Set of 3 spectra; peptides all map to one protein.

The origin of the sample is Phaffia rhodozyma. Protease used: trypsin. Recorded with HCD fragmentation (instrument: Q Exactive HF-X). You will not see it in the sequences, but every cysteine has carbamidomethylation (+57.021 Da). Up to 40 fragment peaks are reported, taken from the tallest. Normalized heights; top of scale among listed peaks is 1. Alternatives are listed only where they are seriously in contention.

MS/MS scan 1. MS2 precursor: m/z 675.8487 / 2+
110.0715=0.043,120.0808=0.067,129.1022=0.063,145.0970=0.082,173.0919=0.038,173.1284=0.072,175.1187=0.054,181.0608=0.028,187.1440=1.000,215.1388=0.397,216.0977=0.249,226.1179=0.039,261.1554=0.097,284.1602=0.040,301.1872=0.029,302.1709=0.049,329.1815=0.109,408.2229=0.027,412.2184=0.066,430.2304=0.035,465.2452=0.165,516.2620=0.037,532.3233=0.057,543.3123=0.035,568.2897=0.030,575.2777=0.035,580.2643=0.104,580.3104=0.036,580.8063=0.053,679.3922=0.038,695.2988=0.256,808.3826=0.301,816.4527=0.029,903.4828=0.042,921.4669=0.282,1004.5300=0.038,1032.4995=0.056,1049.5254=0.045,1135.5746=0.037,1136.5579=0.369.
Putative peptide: TLSQLIDDGFNK [confident]
Peak identities:
* 120.0808 = immonium F
* 129.1022 = y1-H2O+
* 187.1440 = a2+
* 215.1388 = b2+
* 216.0977 = internal SQ
* 261.1554 = y2+
* 284.1602 = b3-H2O+
* 302.1709 = b3+
* 329.1815 = internal LSQ
* 408.2229 = y3+
* 412.2184 = b4-H2O+
* 430.2304 = b4+
* 465.2452 = y4+
* 516.2620 = y9-H2O++
* 543.3123 = b5+
* 695.2988 = y6+
* 808.3826 = y7+
* 921.4669 = y8+
* 1032.4995 = y9-NH3+
* 1049.5254 = y9+
* 1136.5579 = y10+

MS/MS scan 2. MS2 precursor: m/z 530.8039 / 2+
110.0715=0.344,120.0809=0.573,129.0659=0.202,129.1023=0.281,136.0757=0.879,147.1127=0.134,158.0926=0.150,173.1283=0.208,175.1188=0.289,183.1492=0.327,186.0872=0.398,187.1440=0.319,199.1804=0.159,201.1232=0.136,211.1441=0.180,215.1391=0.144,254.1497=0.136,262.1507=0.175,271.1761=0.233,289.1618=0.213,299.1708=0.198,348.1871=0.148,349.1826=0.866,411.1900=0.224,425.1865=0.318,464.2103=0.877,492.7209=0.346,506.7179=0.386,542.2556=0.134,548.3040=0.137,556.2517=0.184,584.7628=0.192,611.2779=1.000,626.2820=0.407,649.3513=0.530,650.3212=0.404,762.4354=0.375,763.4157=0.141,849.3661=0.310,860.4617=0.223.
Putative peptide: GGALLTSLSNK [confident]
Peak identities:
* 129.1023 = y1-H2O+
* 147.1127 = y1+
* 158.0926 = a3+
* 186.0872 = b3+
* 271.1761 = a4+
* 299.1708 = b4+
* 348.1871 = y3+
* 548.3040 = y5+
* 649.3513 = y6+
* 762.4354 = y7+

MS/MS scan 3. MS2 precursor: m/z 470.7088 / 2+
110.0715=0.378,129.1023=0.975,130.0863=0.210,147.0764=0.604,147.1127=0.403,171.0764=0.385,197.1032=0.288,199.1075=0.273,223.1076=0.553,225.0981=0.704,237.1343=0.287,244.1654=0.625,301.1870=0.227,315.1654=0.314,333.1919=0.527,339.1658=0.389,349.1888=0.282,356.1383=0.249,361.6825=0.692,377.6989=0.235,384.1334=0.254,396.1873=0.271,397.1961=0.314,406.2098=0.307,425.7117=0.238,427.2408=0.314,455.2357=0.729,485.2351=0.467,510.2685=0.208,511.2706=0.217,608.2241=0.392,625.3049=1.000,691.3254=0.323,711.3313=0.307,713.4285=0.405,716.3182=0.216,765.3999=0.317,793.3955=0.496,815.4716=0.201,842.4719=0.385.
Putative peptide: SHMHDWK [probable]
Peak identities:
* 110.0715 = immonium H
* 129.1023 = y1-H2O+
* 130.0863 = y1-NH3+
* 147.1127 = y1+
* 197.1032 = a2+
* 225.0981 = b2+
* 333.1919 = y2+
* 356.1383 = b3+
* 384.1334 = internal MHD
* 608.2241 = b5+
* 716.3182 = y5+

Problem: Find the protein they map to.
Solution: -domain-containing protein (A0A0F7STP6).

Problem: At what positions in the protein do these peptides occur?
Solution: SHMHDWK (631-637), GGALLTSLSNK (1112-1122), TLSQLIDDGFNK (1245-1256).

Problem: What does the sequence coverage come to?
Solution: A total of 30 of 1417 residues (2%).